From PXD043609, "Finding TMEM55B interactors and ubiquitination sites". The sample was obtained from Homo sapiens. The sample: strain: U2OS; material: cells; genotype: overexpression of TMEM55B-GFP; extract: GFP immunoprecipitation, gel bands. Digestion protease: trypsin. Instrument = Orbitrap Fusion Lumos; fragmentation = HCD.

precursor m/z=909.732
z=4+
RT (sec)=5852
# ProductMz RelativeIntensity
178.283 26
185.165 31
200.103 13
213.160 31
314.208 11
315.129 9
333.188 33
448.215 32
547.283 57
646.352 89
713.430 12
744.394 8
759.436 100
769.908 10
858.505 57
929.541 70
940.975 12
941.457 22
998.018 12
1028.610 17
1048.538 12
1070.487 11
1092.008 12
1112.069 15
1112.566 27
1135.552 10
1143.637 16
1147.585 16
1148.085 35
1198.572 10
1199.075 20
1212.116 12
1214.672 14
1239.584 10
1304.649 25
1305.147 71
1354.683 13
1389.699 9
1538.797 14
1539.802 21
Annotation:
  333.188 y_3 +ASR
  448.215 y_4 +D
  547.283 y_5 +V
  646.352 y_6 +V
  759.436 y_7 +L
  858.505 y_8 +V
  929.541 y_9 +A
  1028.610 y_10 +V
  1143.637 y_11 +D
  1214.672 y_12 +A
  213.160 b_2 +VI
  314.208 b_3 +T
  744.394 b_7
  1538.797 b_14
  769.908 b_14^2+
  940.975 b_17^2+ +PNM
  1112.069 b_21^2+
  1147.585 b_22^2+ +A
  1304.649 b_25^2+ +QAD
  1389.699 b_27^2+ +VA
  185.165 a_2
  200.103 internal-AQ
  315.129 internal-QAD
  1112.566 b_21^2+ iso1
  1148.085 b_22^2+ iso1
  1305.147 b_25^2+ iso1
  1539.802 b_14 iso1
Top candidate: VITLMDAPGHKDFIPNMITGAAQADVAVLVVDASR
Estimated confidence: very strong
PTMs: none | Theoretical neutral mass: 3634.8851 Da | Bond coverage: 17 of 34 | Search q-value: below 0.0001 | Taxon: Homo sapiens | Observed mass: 3634.899 Da